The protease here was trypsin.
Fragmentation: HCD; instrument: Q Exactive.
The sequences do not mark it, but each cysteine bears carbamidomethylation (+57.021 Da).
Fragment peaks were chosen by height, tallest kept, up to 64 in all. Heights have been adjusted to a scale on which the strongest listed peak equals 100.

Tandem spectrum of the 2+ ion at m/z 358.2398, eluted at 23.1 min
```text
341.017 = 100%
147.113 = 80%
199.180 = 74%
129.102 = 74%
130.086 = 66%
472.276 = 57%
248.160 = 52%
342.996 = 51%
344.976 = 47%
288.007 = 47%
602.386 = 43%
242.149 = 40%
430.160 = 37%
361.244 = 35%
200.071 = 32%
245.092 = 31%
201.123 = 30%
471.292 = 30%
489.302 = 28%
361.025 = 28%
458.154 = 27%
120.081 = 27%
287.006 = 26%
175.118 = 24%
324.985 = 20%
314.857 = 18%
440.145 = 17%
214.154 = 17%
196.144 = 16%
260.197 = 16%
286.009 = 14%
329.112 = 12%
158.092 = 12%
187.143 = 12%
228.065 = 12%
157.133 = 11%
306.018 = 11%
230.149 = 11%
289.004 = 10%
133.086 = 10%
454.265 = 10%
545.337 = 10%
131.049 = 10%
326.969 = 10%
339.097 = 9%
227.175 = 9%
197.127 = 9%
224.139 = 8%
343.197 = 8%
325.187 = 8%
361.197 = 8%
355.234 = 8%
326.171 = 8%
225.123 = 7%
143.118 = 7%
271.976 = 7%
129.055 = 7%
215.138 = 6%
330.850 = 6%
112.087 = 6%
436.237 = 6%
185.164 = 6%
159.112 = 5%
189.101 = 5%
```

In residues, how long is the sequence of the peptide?
The peptide is 7 residues long.

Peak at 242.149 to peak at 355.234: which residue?
The peaks are 113.085 apart, matching leucine or isoleucine (L/I) with residue mass 113.084.

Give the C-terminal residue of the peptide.
The residue is lysine (K).

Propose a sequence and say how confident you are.
LGALITK
Probability correct: 95%

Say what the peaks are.
* 129.102 = y1-H2O
* 130.086 = y1-NH3
* 143.118 = a2
* 147.113 = y1
* 214.154 = a3
* 224.139 = b3-H2O
* 230.149 = y2-H2O
* 242.149 = b3
* 248.160 = y2
* 355.234 = b4
* 361.244 = y3
* 602.386 = y6